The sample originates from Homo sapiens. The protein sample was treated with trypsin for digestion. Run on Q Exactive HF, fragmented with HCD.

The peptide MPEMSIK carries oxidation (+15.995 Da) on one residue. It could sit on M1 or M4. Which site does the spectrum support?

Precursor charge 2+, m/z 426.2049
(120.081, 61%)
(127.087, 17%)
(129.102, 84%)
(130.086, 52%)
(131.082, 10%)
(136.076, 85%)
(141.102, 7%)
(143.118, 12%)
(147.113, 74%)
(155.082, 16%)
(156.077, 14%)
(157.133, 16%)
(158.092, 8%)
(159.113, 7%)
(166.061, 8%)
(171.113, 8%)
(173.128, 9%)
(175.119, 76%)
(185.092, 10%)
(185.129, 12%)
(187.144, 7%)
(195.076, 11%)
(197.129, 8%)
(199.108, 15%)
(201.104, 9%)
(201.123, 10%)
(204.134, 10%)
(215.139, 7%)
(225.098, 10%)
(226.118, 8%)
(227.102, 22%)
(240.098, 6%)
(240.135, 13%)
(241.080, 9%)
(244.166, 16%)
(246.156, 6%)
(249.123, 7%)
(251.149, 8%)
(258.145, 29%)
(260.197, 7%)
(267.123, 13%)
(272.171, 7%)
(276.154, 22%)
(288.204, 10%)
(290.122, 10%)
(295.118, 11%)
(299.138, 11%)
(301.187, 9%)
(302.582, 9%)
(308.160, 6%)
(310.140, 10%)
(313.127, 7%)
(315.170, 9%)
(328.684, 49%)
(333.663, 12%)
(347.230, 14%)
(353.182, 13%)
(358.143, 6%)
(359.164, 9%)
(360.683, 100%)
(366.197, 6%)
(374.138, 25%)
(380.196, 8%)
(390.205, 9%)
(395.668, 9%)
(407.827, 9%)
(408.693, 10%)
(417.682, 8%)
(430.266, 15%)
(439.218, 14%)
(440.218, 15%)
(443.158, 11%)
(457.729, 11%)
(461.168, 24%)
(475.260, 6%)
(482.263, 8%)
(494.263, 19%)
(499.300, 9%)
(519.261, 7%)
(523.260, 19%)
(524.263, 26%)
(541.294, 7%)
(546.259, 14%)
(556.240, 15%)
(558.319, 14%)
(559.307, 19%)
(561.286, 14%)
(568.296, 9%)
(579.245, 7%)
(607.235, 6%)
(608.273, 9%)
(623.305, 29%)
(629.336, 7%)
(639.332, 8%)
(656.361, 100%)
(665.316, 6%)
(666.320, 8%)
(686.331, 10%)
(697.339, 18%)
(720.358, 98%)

Evidence: y6 2+ at 360.683, y5 at 623.305 and y6 at 720.358. Fits M4. Does not fit M1. Site assignment: M4 (MPEM(+15.99)SIK).

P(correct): 0.99
Ions assigned: 147.113 -> y1 +K, 260.197 -> y2 +I, 347.230 -> y3 +S, 494.263 -> y4 +M(+15.99), 623.305 -> y5 +E, 720.358 -> y6 +P, 360.683 -> y6 2+, 358.143 -> b3 +MPE, 129.102 -> y1-H2O, 130.086 -> y1-NH3, 430.266 -> y4-CH4SO, 559.307 -> y5-CH4SO, 656.361 -> y6-CH4SO, 328.684 -> y6-CH4SO 2+, 201.104 -> a2, 374.138 -> int PEM(+15.99), 461.168 -> int PEM(+15.99)S